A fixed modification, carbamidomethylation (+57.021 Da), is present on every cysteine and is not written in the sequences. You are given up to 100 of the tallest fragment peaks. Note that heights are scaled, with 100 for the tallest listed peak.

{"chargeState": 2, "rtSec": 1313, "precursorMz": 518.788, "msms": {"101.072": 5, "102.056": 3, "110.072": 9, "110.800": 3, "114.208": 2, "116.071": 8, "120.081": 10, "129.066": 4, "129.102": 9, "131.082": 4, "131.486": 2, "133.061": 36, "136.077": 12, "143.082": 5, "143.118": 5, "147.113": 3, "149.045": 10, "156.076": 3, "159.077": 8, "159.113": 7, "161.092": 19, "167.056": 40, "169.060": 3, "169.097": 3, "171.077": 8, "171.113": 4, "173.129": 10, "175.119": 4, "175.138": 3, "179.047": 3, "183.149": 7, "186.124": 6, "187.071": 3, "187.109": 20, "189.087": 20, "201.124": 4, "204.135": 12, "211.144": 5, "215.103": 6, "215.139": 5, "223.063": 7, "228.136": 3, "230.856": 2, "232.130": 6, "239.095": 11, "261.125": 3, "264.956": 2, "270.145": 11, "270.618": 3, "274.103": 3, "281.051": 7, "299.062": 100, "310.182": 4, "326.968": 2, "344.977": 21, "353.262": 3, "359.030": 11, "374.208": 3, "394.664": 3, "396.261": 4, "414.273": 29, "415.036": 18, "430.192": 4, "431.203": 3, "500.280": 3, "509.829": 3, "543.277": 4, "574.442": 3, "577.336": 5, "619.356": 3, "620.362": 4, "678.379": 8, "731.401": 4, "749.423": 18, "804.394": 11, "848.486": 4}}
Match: TSVATYPIGK, high, 99%
PTMs: none; Molecular formula: C47H77N11O15; Monoisotopic mass: 1035.5601 Da; Explained intensity: 29%; Bond coverage: 7 of 9
Annotated peaks: y1 (147.113); y2 (204.135); y4 (414.273); y5 (577.336); y6 (678.379); y7 (749.423); y8 (848.486); b2 (189.087); y1-H2O (129.102); y2-H2O (186.124); y2-NH3 (187.109); y4-H2O (396.261); y7-H2O (731.401); b2-H2O (171.077); b3-H2O (270.145); a2 (161.092); YPI internal (374.208); immonium Y (136.077)

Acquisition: Proteins were cut into peptides with trypsin. MS instrument: Q Exactive HF | fragmentation: HCD.